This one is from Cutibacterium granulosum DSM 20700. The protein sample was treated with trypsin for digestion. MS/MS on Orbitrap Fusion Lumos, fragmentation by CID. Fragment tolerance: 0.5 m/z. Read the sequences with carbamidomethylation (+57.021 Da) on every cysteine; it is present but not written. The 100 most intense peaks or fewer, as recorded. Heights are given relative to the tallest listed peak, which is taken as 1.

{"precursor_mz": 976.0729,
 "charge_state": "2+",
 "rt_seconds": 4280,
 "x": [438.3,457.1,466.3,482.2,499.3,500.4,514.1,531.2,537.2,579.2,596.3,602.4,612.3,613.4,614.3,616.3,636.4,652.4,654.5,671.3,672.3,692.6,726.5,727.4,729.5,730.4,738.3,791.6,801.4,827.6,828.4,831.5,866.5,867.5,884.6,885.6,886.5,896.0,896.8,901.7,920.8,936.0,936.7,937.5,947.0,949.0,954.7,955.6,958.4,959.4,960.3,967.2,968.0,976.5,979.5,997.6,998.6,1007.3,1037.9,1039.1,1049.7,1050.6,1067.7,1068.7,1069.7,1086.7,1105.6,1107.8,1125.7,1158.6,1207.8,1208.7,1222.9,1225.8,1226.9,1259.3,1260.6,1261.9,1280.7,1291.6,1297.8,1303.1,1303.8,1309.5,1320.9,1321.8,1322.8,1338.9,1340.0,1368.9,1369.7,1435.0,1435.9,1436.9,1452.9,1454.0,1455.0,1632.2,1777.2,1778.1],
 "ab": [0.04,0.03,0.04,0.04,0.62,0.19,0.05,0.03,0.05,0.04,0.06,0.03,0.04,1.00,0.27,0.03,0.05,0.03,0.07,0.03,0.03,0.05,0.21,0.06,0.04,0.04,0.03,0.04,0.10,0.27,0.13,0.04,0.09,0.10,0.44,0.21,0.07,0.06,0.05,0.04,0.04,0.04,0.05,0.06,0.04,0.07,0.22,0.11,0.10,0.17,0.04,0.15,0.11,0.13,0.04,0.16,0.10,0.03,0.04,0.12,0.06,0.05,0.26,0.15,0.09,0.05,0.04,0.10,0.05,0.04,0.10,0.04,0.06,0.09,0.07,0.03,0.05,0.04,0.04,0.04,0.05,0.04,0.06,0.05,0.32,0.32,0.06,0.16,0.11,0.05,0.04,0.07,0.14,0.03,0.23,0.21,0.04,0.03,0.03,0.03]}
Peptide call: VVSLALASNVLGTINPVQR
Certainty: confident, 99%
Modifications: none
Elemental formula: C86H151N25O26
Calculated mass: 1950.1262 Da
Mass error: +2.6 ppm
Share of listed intensity explained: 71%
Neutral mass: 1950.131 Da
Peaks accounted for: 613.4: y5, 499.3: y4, 884.6: y8, 1321.8: b14-NH3, 1320.9: b14-H2O, 827.6: y7, 614.3: y5 iso1, 1067.7: b11, 1452.9: b15, 954.7: b10, 885.6: y8 iso1, 726.5: y6, 1454.0: b15 iso1, 500.4: y4 iso1, 1338.9: b14, 997.6: y9, 1068.7: b11 iso1, 967.2: p-H2O^2, 1435.9: b15-NH3, 828.4: y7 iso1, 955.6: b10 iso1, 1340.0: b14 iso1, 1207.8: b13-H2O, 867.5: y8-NH3, 1107.8: b12-NH3, 998.6: y9 iso1, 1225.8: b13, 866.5: y8-H2O, 1226.9: b13 iso1, 654.5: b7, 1049.7: b11-H2O, 727.4: y6 iso1, 1322.8: b14-NH3 iso1, 596.3: y5-NH3, 1297.8: y12, 636.4: b7-H2O, 936.7: b10-H2O, 1368.9: y13, 1280.7: y12-NH3, 1777.2: b18, 1778.1: b18 iso1, 1436.9: b15-NH3 iso1